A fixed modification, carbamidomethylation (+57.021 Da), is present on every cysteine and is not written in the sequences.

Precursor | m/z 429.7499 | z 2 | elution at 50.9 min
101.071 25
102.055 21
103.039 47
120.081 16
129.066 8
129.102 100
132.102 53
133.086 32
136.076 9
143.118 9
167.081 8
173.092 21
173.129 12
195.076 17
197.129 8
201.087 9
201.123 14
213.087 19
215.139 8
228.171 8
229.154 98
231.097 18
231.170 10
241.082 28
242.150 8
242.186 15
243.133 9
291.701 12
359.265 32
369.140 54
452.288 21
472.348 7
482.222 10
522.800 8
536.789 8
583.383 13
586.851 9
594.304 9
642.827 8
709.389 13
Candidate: EEQIKVL
Conf.: 98%
Other contenders: none
Molecular formula: C38H67N9O13; Monoisotopic mass: 857.4858 Da; Mass error: -0.7 ppm; Backbone bonds with an ion: 4 of 6
Marked peaks: 369.140 = b3-H2O | 132.102 = y1 | 359.265 = y3 | 241.082 = b2-H2O | 101.071 = immonium Q | 102.055 = a1 | 231.097 = a2 | 583.383 = y5-NH3 | 709.389 = b6-H2O | 482.222 = b4-H2O | 231.170 = y2 | 472.348 = y4

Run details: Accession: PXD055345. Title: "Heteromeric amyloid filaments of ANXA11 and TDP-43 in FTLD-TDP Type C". Species sampled: Homo sapiens. Proteins were subjected to digestion with chymotrypsin. Acquisition details: instrument Q Exactive Plus, fragmentation HCD.